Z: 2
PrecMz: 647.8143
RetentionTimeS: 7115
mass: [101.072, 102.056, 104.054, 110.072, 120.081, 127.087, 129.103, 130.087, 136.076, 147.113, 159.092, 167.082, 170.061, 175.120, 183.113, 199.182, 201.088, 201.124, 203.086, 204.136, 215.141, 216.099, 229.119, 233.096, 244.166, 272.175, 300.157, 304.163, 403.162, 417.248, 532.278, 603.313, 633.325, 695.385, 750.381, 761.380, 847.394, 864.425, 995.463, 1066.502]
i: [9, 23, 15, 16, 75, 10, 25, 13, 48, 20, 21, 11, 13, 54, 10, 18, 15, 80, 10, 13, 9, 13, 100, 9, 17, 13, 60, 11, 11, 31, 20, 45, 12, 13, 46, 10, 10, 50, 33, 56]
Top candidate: VEAMNFADIER
Confidence in the match: 99%
PTMs: none
Protein's organism: Homo sapiens
Observed mass: 1293.614 Da
Order not shown by the fragments: V1-E2
Fragment annotation: 229.119 b2; 201.124 a2; 120.081 immonium F; 300.157 b3; 1066.502 y9; 175.120 y1; 864.425 y7; 750.381 y6; 603.313 y5; 995.463 y8; 417.248 y3; 102.056 immonium E; 532.278 y4; 201.088 EA internal; 104.054 immonium M; 304.163 y2; 847.394 y7-NH3; 203.086 AM internal

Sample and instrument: The sample was obtained from Homo sapiens. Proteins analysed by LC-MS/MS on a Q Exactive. Experimental condition: method: Q Exactive, LC-MS/MS. Fragmentation technique: HCD.